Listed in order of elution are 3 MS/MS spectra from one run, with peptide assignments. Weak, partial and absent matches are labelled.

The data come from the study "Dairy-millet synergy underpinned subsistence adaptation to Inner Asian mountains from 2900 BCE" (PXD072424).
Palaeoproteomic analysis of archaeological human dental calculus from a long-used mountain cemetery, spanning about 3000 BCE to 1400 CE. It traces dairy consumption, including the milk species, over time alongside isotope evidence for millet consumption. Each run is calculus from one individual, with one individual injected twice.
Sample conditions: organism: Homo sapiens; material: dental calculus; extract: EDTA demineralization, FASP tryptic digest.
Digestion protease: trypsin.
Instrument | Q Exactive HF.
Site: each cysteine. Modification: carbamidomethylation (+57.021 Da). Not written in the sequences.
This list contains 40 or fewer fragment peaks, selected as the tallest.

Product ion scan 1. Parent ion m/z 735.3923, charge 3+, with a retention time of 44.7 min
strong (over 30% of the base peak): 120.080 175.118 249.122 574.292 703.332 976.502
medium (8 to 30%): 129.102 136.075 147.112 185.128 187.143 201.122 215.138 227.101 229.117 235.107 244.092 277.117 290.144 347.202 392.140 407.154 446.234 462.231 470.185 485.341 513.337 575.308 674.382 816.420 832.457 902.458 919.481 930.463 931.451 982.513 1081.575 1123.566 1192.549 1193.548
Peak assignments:
* 175.118 = y1
* 347.202 = y3
* 462.231 = y4
* 575.308 = y5
* 674.382 = y6
* 832.457 = y8
* 919.481 = y9
* 976.502 = y10
* 1123.566 = y11
* 931.451 = y18++
* 513.337 = b5
* 1081.575 = b10
* 902.458 = y9-NH3
* 485.341 = a5
* 187.143 = IT-CO internal
* 201.122 = TV internal
* 215.138 = IT internal
* 229.117 = LD internal
* 244.092 = N[+0.9840]Q internal
* 120.080 = F immonium
Candidates:
1. KITGLPDN[+0.9840]QIFGSGTVLDTAR, probability 55%
2. KITGLPDNQ[+0.9840]IFGSGTVLDTAR, probability 40%
Localization is not certain.

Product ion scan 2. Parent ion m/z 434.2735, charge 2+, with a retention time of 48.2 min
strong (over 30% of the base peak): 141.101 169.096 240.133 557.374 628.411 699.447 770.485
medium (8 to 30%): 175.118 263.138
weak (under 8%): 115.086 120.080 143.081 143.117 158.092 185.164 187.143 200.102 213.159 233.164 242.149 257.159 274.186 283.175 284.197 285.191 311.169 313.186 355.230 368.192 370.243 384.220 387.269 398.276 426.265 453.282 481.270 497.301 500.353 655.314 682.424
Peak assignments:
* 175.118 = y1
* 274.186 = y2
* 387.269 = y3
* 500.353 = y4
* 557.374 = y5
* 628.411 = y6
* 699.447 = y7
* 770.485 = y8
* 169.096 = b2
* 240.133 = b3
* 311.169 = b4
* 368.192 = b5
* 481.270 = b6
* 158.092 = y1-NH3
* 257.159 = y2-NH3
* 370.243 = y3-NH3
* 682.424 = y7-NH3
* 141.101 = a2
* 283.175 = a4
* 453.282 = a6
* 115.086 = AA-CO internal
* 143.081 = AA internal
* 185.164 = LV-CO internal
* 200.102 = AAG internal
* 213.159 = LV internal
* 242.149 = AGL internal
* 284.197 = GLL internal
* 313.186 = AAGL internal
* 355.230 = AGLL internal
Candidates:
1. PAAAGLLVR, probability 99%
PTMs: none

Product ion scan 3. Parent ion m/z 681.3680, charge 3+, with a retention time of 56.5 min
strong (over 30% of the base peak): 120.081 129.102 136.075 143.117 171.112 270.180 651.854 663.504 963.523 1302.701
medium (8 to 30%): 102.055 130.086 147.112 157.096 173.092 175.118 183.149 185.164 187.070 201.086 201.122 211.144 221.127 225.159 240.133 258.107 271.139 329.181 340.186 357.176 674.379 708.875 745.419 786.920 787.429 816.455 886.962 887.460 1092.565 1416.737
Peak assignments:
* 147.112 = y1
* 674.379 = y5
* 745.419 = y6
* 816.455 = y7
* 963.523 = y8
* 1092.565 = y9
* 1302.701 = y11
* 651.854 = y11++
* 1416.737 = y12
* 708.875 = y12++
* 786.920 = y14++
* 886.962 = y16++
* 171.112 = b2
* 270.180 = b3
* 129.102 = y1-H2O
* 130.086 = y1-NH3
* 329.181 = y5-NH3++
* 143.117 = a2
* 157.096 = GV internal
* 173.092 = AE-CO internal
* 183.149 = PL-CO internal
* 187.070 = EG internal
* 201.086 = AE internal
* 211.144 = PL internal
* 258.107 = AEG internal
* 271.139 = GVN internal
* 340.186 = PLE internal
* 357.176 = VAEG internal
* 102.055 = E immonium
* 120.081 = F immonium
* 787.429 = y14++ 13C
* 887.460 = y16++ 13C
Candidates:
1. GLVAEGVNPLEFAAEQ[+0.9840]LRK, probability 95%
PTMs: deamidation on Q16